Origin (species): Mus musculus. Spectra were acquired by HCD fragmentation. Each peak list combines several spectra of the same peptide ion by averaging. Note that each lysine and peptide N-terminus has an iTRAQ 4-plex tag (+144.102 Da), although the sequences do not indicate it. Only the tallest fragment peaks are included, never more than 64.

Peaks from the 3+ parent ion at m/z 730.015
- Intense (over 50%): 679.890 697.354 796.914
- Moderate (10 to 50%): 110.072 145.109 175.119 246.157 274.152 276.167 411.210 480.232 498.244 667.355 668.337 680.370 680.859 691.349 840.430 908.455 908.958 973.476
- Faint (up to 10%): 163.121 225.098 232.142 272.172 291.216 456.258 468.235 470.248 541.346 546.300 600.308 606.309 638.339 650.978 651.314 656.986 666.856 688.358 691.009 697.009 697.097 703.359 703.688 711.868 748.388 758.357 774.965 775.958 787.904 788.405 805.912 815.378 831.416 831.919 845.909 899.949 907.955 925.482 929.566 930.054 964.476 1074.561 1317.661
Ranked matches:
1. EHSPYGPSPLGRPPS(ph)ETR 0.95
Annotated peaks:
  110.07 H immonium
  145.11 tag ion
  175.12 y1
  225.10 internal HS
  246.16 a1
  274.15 b1
  276.17 y2
  411.21 b2
  470.25 a3
  480.23 b3-H2O
  498.24 b3
  546.30 y10-H3PO4²⁺
  638.34 y12-H3PO4²⁺
  666.86 y13-H3PO4²⁺
  667.36 y13-H3PO4²⁺ M+1
  668.34 y6-H3PO4
  697.35 precursor-H3PO4³⁺
  703.36 b12-NH3²⁺
  711.87 b12²⁺
  748.39 y14-H3PO4²⁺
  758.36 b5
  796.91 y15-H3PO4²⁺
  815.38 b6
  840.43 y16-H3PO4²⁺
  845.91 y15²⁺
  907.96 b16-H3PO4²⁺
  908.46 b16-H3PO4²⁺ M+1
  908.96 y17-H3PO4²⁺